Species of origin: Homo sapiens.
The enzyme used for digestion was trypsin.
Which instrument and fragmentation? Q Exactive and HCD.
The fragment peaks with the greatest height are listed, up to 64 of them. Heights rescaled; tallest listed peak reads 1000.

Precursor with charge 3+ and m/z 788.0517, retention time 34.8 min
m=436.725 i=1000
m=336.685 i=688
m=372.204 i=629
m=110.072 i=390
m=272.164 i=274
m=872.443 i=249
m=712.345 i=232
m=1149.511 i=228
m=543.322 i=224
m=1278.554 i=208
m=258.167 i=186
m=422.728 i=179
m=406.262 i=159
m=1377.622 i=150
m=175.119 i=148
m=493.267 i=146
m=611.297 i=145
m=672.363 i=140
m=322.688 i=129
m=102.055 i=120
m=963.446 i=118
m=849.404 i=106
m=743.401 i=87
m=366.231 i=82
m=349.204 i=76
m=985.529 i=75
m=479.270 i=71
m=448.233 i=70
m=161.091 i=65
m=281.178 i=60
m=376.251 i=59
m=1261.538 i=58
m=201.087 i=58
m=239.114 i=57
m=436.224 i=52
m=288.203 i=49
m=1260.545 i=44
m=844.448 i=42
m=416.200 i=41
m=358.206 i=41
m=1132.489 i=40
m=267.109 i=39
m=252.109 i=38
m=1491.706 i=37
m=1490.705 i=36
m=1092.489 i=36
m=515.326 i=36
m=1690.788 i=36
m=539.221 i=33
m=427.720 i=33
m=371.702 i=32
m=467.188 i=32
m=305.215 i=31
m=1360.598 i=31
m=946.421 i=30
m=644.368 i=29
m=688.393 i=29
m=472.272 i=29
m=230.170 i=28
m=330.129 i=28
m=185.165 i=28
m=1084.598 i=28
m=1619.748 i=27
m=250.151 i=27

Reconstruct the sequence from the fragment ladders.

Precursor m/z 788.0517, charge 3+, neutral mass 2361.133 Da.

y ladder from the C-terminus, baseline water + proton = 19.018:
y1 175.119: +156.101 = R
y2 288.203: +113.084 = L/I
y3 448.233: +160.030 = C(+57.02)
y4 611.297: +163.064 = Y
y5 712.345: +101.048 = T
y6 849.404: +137.059 = H
y7 963.446: +114.042 = N
y8 1092.489: +129.043 = E
y9 1149.511: +57.022 = G
y10 1278.554: +129.043 = E
y11 1377.622: +99.068 = V
y12 1490.705: +113.083 = L/I
y13 1619.748: +129.043 = E
y14 1690.788: +71.040 = A
Taking the last y ion from MH+ leaves 671.35 = a gap of unknown composition

Reading from the N-terminal end, the b series starts at a proton (1.007):
b1 406.262: +405.255 = T with the terminal +304.21
b2 543.322: +137.060 = H
b3 672.363: +129.041 = E
b4 743.401: +71.038 = A
b5 872.443: +129.042 = E
b6 985.529: +113.086 = L/I
b7 1084.598: +99.069 = V

The spectrum is assigned to (+304.21)-THEAEIVEGENHTYC(+57.02)IR, calculated mass 2361.134 Da. The masses do not tell L from I, so that choice is not read from the ladders.

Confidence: very high
Fragment matches:
ion	m/z
y1	175.119
y2	288.203
y3	448.233
y4	611.297
y5	712.345
y6	849.404
y7	963.446
y8	1092.489
y9	1149.511
y10	1278.554
y11	1377.622
y12	1490.705
y13	1619.748
y14	1690.788
b1	406.262
b2	543.322
b2²⁺	272.164
b3	672.363
b3²⁺	336.685
b4	743.401
b4²⁺	372.204
b5	872.443
b5²⁺	436.725
b6	985.529
b6²⁺	493.267
b7	1084.598
y6-H2O²⁺	416.200
y7-NH3	946.421
y9-NH3	1132.489
y10-H2O	1260.545
y10-NH3	1261.538
y11-NH3	1360.598
b5-H2O²⁺	427.720
a2	515.326
a3	644.368
a5	844.448
internal EA	201.087
internal HT	239.114
internal NH	252.109
internal HE	267.109
internal EAE	330.129
internal HEAE	467.188
Imm-E	102.055
Imm-H	110.072
whole tag	305.215
y12+i	1491.706